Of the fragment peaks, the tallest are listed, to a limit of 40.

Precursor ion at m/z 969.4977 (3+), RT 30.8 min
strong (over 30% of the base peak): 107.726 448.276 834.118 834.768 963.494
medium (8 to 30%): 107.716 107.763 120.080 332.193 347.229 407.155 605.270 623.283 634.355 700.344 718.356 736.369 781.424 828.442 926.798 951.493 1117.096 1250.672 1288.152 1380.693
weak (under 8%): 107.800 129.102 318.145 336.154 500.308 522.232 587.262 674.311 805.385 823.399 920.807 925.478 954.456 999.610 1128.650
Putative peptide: FGSDPAVSQERADIAAYEAAVRAAKGQK
Confidence: low, 60%
Runners-up: -
Marked peaks: {"332.193": "y_3", "999.610": "y_10", "500.308": "y_10²⁺", "1128.650": "y_11", "1117.096": "y_21²⁺", "1250.672": "y_24²⁺", "407.155": "b_4", "674.311": "b_7", "954.456": "b_18²⁺", "1288.152": "b_25²⁺", "1380.693": "b_27²⁺", "129.102": "y_1-H2O", "963.494": "prec-H2O³⁺", "120.080": "immonium F"}

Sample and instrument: The sample was taken from Akkermansia muciniphila ATCC BAA-835. The sample: strain: MucT (ATCC BAA-835); material: cells; medium: basal medium; treatment: vehicle control; time: 21 h. Proteolysis was carried out with trypsin. Instrument: Orbitrap Exploris 480 (fragmentation by HCD).